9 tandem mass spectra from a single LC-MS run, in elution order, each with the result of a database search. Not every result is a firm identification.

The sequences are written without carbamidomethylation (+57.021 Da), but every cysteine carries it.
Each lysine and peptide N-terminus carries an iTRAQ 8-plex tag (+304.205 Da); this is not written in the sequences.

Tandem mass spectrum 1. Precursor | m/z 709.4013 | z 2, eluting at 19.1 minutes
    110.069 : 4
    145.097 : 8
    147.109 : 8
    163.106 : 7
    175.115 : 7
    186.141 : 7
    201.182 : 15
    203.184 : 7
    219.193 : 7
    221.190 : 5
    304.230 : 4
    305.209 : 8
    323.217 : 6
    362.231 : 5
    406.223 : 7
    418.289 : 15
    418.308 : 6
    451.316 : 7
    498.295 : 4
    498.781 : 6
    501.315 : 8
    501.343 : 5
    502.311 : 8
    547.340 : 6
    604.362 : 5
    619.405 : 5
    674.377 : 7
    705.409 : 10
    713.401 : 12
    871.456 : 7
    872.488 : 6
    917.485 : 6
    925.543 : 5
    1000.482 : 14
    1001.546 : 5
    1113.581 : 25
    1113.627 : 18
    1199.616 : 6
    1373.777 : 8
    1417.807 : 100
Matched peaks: 418.289: b1, 713.401: y7, 705.409: b4, 501.315: y5, 871.456: y9, 175.115: y1, 547.340: b2, 917.485: b6, 604.362: b3
Top candidate: LEGTPDVGGLR
ID confidence: moderate
Not ruled out: IEGTPDVGGLR [very weak]

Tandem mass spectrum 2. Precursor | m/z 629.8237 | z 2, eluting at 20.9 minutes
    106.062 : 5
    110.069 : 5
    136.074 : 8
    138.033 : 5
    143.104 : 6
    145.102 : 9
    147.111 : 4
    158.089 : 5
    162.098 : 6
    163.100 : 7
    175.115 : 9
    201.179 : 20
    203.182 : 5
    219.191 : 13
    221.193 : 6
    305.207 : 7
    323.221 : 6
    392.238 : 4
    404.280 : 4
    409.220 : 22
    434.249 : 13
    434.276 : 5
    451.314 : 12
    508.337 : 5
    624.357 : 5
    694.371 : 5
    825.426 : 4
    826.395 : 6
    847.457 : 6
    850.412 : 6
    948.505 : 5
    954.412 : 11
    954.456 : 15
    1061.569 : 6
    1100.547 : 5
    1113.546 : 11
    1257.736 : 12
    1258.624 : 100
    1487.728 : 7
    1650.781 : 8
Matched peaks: 409.220: y3, 434.249: b1, 850.412: b5
Top candidate: EMGLDSFR
ID confidence: strong
Modified residues: only the fixed ones; Calculated mass: 1257.6330 Da; Explained intensity: 10%; Backbone bonds with an ion: 2 of 7; Residues the ladder does not order: M2-D5, S6-R8

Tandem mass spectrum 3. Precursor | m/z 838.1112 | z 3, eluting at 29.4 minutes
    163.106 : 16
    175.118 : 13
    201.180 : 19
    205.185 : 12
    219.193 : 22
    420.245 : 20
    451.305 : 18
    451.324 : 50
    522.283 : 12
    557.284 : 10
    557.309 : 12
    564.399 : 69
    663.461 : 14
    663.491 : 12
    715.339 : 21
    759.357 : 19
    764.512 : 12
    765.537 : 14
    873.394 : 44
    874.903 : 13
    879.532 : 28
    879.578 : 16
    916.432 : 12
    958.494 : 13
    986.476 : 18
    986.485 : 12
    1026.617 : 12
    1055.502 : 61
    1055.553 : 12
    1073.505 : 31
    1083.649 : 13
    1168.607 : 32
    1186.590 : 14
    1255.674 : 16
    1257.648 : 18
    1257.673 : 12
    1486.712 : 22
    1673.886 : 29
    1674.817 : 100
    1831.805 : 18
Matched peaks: 564.399: y2, 1055.502: b7-18, 451.324: y1, 873.394: b5, 1168.607: b8-18, 1073.505: b7, 879.532: y5, 1486.712: b12, 715.339: b11^2, 420.245: b1, 759.357: b4, 1257.648: b9, 1831.805: b15-18, 1255.674: y9, 663.461: y3, 1186.590: b8, 958.494: a6, 1083.649: y7, 874.903: b14^2, 986.485: b6, 764.512: y4, 557.309: b2, 916.432: b15-18^2, 1026.617: y6
Top candidate: DHSDNLSLAGDGFDTVIK
ID confidence: very strong
Modified residues: only the fixed ones; Calculated mass: 2511.3067 Da; Explained intensity: 63%; Backbone bonds with an ion: 15 of 17; Residues the ladder does not order: S3-D4, G10-D11

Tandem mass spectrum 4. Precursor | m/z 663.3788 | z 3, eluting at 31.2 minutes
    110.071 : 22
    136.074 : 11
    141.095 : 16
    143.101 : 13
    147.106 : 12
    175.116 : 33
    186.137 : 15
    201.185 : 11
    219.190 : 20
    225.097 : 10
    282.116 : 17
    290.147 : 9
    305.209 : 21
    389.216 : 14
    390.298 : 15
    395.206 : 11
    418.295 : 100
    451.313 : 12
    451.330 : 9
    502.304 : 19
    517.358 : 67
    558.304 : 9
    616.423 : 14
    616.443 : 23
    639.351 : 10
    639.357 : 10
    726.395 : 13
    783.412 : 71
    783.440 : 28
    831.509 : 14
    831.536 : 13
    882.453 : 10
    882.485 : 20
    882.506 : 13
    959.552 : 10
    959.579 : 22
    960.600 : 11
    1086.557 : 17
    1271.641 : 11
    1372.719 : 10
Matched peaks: 418.295: b1, 783.412: y7, 517.358: b2, 175.116: y1, 616.443: b3, 959.579: b8, 110.071: Imm-H, 882.485: y8, 502.304: y4, 1086.557: y10, 390.298: a1, 389.216: y3, 726.395: y6, 831.536: b6, 1271.641: y13, 395.206: internal GSHL, 639.357: y5, 1372.719: y14, 225.097: internal SH, 290.147: y2
Top candidate: IVVTGGAGFVGSHLVDR
ID confidence: very strong
Modified residues: only the fixed ones; Calculated mass: 1987.1158 Da; Explained intensity: 65%; Backbone bonds with an ion: 15 of 16; Residues the ladder does not order: none

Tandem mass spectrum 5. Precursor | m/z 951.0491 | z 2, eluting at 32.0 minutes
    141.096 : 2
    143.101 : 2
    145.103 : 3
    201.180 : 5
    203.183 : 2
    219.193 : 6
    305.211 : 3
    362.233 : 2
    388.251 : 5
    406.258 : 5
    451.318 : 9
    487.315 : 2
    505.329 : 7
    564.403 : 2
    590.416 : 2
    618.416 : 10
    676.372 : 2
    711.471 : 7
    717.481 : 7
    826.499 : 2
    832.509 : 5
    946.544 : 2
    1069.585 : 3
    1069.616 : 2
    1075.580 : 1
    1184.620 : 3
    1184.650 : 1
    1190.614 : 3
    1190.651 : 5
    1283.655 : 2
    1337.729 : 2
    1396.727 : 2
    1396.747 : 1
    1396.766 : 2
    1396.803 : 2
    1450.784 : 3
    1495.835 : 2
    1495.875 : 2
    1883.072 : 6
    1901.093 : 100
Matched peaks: 1901.093: prec, 618.416: b3, 451.318: y1, 505.329: b2, 717.481: b4, 711.471: y3, 406.258: b1, 832.509: b5, 1069.585: y6, 1190.614: b8, 1184.620: y7, 1450.784: b10, 305.211: tag ion, 1396.766: y9, 487.315: b2-18, 564.403: y2, 1495.835: y10, 590.416: a3, 826.499: y4, 946.544: b6
Top candidate: TVLVDNEDFLK
ID confidence: very strong
Modified residues: only the fixed ones; Calculated mass: 1900.0767 Da; Explained intensity: 76%; Backbone bonds with an ion: 10 of 10; Residues the ladder does not order: none

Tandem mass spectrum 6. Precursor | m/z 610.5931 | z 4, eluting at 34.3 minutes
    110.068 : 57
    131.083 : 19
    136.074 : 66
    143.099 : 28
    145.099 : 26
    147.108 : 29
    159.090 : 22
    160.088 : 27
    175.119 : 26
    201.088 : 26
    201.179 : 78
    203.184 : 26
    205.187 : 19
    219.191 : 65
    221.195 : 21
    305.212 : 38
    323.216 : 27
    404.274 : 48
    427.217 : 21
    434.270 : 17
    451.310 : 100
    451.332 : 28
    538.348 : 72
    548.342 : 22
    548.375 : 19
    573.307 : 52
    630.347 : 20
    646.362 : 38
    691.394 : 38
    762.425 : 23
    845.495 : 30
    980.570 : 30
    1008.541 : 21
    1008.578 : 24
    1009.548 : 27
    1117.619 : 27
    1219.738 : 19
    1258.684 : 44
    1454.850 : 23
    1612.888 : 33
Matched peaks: 451.310: y1, 538.348: y2, 136.074: Imm-Y, 573.307: b7^2, 404.274: b1, 1258.684: b8, 305.212: tag ion, 1612.888: b12-18, 845.495: b5, 1009.548: y16-18^2, 159.090: Imm-W, 1008.541: b6
Top candidate: VTWPGYHIITSAAEASK
ID confidence: strong
Modified residues: only the fixed ones; Calculated mass: 2438.3419 Da; Explained intensity: 40%; Backbone bonds with an ion: 7 of 16; Residues the ladder does not order: T2-G5, I9-A15

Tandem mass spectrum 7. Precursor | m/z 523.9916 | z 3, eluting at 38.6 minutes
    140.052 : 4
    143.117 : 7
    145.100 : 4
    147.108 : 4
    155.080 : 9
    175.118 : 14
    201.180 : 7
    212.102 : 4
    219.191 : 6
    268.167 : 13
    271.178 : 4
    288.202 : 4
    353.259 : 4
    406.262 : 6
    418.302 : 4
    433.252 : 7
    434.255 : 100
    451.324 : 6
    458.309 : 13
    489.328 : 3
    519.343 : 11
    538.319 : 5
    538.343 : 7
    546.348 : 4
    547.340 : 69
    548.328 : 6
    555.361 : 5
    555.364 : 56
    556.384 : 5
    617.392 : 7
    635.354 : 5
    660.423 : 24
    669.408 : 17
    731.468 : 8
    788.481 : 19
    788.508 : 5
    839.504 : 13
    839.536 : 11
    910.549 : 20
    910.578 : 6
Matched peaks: 434.255: b1, 547.340: b2, 660.423: b3, 910.549: y9, 788.481: b5, 669.408: y6, 175.118: y1, 458.309: y4, 839.504: y8, 268.167: internal PGL, 519.343: a2, 155.080: internal PG, 731.468: b4, 406.262: a1, 555.361: y5, 288.202: y2, 271.178: y2-17, 212.102: internal NP
Top candidate: EIIAGLNPGLIR
ID confidence: very strong
Modified residues: only the fixed ones; Calculated mass: 1568.9557 Da; Explained intensity: 67%; Backbone bonds with an ion: 10 of 11; Residues the ladder does not order: G9-L10

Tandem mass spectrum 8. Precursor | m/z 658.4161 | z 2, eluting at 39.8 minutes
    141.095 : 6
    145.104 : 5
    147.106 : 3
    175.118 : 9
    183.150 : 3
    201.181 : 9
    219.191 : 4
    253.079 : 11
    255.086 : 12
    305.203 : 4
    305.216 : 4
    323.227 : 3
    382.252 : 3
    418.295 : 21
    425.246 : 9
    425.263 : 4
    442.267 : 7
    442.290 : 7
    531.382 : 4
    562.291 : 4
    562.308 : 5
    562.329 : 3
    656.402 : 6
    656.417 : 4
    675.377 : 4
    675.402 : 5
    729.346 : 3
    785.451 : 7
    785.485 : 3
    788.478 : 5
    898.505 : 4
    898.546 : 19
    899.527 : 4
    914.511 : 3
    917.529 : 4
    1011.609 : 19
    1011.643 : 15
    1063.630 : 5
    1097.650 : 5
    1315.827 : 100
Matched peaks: 1315.827: prec, 418.295: b1, 898.546: y8, 175.118: y1, 425.246: y4-17, 785.451: y7, 656.402: y6, 531.382: b2
Top candidate: ILETIPLGR
ID confidence: very strong
Modified residues: only the fixed ones; Calculated mass: 1314.8178 Da; Explained intensity: 49%; Backbone bonds with an ion: 4 of 8; Residues the ladder does not order: T4-G8

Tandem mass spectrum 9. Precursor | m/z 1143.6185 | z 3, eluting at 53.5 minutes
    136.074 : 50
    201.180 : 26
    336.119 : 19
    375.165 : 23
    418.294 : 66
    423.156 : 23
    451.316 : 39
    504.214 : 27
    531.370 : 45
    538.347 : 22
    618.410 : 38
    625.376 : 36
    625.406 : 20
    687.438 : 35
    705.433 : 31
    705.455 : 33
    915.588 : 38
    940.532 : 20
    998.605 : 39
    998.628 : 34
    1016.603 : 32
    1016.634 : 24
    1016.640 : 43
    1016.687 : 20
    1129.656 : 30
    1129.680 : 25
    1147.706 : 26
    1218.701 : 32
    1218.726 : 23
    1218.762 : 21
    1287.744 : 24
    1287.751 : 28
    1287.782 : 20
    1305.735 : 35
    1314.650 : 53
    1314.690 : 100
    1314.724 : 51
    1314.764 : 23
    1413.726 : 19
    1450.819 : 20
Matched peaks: 1314.690: y9, 418.294: b1, 136.074: Imm-Y, 531.370: b2, 451.316: y1, 618.410: b3, 915.588: b6, 625.376: y3, 687.438: b4-18, 1305.735: b10, 998.628: b7-18, 705.455: b4, 1218.701: b9, 1129.656: b8-18, 1016.634: b7, 1287.744: b10-18, 375.165: internal PNY, 538.347: y2, 940.532: y6, 1450.819: b11-18, 1413.726: y10, 336.119: internal YGD
Top candidate: LISSPLTMASYGDVIYVPNYESVSSK
ID confidence: very strong
Modified residues: only the fixed ones; Calculated mass: 3427.8046 Da; Explained intensity: 60%; Backbone bonds with an ion: 14 of 25; Residues the ladder does not order: P5-L6, M8-A9, Y11-Y16, P18-Y20, E21-V23

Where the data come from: Sample from Arachis hypogaea. The sample: run type: fraction series; material: shell; extract: high-pH reversed-phase peptide fraction; itraq channels: mixed treatment conditions. The proteins underwent trypsin digestion. Instrument = TripleTOF 5600.